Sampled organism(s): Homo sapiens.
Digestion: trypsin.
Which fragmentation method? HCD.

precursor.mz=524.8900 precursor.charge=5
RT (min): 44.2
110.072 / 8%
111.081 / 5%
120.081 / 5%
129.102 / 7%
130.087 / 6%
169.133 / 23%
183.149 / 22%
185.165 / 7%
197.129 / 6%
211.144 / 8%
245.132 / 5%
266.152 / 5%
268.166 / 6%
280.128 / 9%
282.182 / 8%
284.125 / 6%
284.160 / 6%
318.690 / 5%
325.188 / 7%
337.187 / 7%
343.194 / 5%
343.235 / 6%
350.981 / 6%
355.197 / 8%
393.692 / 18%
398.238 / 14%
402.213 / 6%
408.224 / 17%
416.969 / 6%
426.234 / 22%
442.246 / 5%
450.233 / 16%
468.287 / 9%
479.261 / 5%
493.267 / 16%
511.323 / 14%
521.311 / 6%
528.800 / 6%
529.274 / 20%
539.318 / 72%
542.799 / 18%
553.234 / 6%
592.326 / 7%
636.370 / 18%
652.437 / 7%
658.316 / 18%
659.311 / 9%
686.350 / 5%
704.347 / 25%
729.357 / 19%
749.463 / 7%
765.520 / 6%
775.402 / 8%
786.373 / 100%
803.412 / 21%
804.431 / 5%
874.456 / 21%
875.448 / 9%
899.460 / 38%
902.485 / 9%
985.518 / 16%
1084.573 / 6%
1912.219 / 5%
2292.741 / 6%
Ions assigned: 442.246 (y4); 529.274 (y5 +S); 658.316 (y6 +E); 729.357 (y7 +A); 786.373 (y8 +G); 393.692 (y8++); 899.460 (y9 +L); 450.233 (y9++); 268.166 (b3 +APV); 355.197 (b4 +S); 426.234 (b5 +A); 539.318 (b6 +L); 636.370 (b7 +P); 749.463 (b8 +L); 129.102 (y1-H2O); 130.087 (y1-NH3); 337.187 (b4-H2O); 408.224 (b5-H2O); 521.311 (b6-H2O); 398.238 (a5); 511.323 (a6); 169.133 (int(PV-CO)); 183.149 (int(LP-CO)); 197.129 (int(PV)); 211.144 (int(LP)); 266.152 (int(PVS-H2O)); 282.182 (int(ALP)); 284.160 (int(PVS)); 110.072 (Imm-H)
Suggested sequence: APVSALPLAPNHLGGGAVVLGAESHASK
Estimated confidence: 90%
Chemical formula: C116H190N34O35
Calculated mass: 2619.4133 Da
Intensity explained: 64%
Protein match: Syntaxin-5 (STX5, Q13190)
Location: 214-241
Organism: Homo sapiens
Observed mass: 2619.414 Da
Order not fixed by the main ion series: A1-V3, A9-V19, H25-K28